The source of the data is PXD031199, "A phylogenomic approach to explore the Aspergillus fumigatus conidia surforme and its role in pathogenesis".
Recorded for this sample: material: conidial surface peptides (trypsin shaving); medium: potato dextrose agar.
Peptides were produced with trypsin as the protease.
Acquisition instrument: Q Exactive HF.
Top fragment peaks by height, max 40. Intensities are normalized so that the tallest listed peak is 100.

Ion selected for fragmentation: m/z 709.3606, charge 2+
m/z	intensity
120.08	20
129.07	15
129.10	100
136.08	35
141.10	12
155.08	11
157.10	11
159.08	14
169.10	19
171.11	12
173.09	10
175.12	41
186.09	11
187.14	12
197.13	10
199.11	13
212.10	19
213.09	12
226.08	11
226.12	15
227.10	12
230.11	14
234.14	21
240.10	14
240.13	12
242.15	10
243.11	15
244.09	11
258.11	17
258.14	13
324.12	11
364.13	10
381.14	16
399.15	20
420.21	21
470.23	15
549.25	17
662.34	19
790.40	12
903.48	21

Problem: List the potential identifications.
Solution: QETGVIQLEGESK [99%]

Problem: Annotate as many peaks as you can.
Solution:
129.10,y(1)-H2O
234.14,y(2)
903.48,y(8)
420.21,y(4)
399.15,b(4)-NH3
662.34,y(6)
549.25,y(5)
258.11,b(2)
240.10,b(2)-H2O
230.11,a(2)
258.14,int TGV
790.40,y(7)
240.13,int TGV-H2O

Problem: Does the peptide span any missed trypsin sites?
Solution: The peptide contains none.

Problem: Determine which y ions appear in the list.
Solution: y2, y4, y5, y6, y7 and y8.

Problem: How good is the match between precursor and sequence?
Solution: By calculation the m/z is 709.3621, which means an error of -2.1 ppm.